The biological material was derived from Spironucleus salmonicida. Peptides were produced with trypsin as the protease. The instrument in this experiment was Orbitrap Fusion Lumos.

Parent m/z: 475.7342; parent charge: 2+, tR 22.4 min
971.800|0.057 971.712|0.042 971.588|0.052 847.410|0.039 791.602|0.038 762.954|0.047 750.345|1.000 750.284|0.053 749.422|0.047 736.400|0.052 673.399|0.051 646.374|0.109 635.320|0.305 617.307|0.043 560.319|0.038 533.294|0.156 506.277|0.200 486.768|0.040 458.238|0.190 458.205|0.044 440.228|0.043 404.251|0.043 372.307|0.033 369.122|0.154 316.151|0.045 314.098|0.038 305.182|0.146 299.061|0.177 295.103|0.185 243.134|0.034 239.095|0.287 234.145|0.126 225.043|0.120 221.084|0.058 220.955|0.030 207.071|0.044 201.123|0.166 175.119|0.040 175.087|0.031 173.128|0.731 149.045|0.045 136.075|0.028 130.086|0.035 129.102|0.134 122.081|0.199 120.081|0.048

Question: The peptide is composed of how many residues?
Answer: Number of residues: 8.

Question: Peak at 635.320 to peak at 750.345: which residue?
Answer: Gap: 115.025 | Match: aspartate (D) | Residue mass: 115.027

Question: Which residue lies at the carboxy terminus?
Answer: That is arginine (R).

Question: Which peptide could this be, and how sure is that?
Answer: SLDESLMR (firm, 98%)

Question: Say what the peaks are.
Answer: 173.128 [a2], 175.119 [y1], 201.123 [b2], 316.151 [b3], 506.277 [y4], 617.307 [y5-H2O], 635.320 [y5], 750.345 [y6]

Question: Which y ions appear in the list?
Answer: y1, y4, y5 and y6.

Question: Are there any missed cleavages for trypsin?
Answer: No site was missed.

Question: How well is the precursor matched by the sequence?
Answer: The calculated m/z equals 475.7342; accordingly, the error equals 0.0 ppm.